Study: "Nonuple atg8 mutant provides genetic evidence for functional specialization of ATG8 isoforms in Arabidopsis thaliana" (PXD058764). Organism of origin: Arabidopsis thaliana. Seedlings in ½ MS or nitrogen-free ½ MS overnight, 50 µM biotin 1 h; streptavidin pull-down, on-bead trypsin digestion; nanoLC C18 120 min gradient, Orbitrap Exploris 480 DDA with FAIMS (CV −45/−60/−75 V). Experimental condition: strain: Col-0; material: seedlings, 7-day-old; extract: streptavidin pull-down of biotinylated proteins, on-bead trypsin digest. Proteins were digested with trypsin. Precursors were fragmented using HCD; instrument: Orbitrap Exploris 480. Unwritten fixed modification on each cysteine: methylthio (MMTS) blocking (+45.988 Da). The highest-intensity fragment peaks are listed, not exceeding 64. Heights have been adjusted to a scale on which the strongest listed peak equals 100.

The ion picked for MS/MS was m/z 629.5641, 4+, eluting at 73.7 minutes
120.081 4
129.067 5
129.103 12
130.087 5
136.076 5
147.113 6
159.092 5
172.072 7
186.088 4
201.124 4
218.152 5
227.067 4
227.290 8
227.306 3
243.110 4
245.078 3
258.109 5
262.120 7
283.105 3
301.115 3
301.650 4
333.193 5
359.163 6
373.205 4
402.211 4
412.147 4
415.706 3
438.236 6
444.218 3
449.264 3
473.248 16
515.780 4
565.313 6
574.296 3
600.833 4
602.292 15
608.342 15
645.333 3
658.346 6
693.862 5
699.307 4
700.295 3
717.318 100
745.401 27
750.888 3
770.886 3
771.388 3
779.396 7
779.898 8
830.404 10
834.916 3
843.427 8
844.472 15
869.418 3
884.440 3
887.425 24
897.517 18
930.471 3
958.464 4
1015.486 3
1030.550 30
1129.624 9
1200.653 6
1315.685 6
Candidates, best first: {"RGSTAEDLGAGNADAVWVHGLGYAK": "99%"}
Modifications: none
Molecular formula: C109H167N33O36
Monoisotopic mass: 2514.2251 Da
Mass error: +0.9 ppm
Matched intensity: 88%
From protein: (thale cress) hypothetical protein (At3g52220, A0A384L4L6)
Species: Arabidopsis thaliana
Measured neutral mass: 2514.227 Da
Ion assignments: 717.32 b7 | 1030.55 y9 | 745.40 y7 | 887.43 b9 | 473.25 b5 | 608.34 y6 | 844.47 y8 | 602.29 b6 | 129.10 y1-H2O | 830.40 b8 | 1129.62 y10 | 843.43 y17++ | 779.90 y15++ 13C | 172.07 int GN | 779.40 y15++ | 1200.65 y11 | 658.35 y12++ | 565.31 y10++ | 1315.69 y12 | 359.16 b7++ | 147.11 y1 | 438.24 y4 | 130.09 y1-NH3 | 129.07 int GA | 136.08 immonium Y | 159.09 immonium W | 258.11 int ADA | 693.86 y13++ | 218.15 y2 | 201.12 y2-NH3 | 515.78 y9++ | 301.65 b6++ | 186.09 int NA | 402.21 b4 | 243.11 int AGN | 600.83 y11++ | 227.07 int ED-H2O | 699.31 b7-H2O | 373.21 y7++ | 958.46 b10 | 700.30 b7-NH3 | 444.22 b9++ | 930.47 a10 | 869.42 b9-H2O | 834.92 y17-NH3++ | 771.39 y15-NH3++ 13C | 1015.49 b11 | 245.08 int ED | 770.89 y15-NH3++ | 750.89 y14++ | 415.71 b8++ | 574.30 a6 | 301.12 int NAD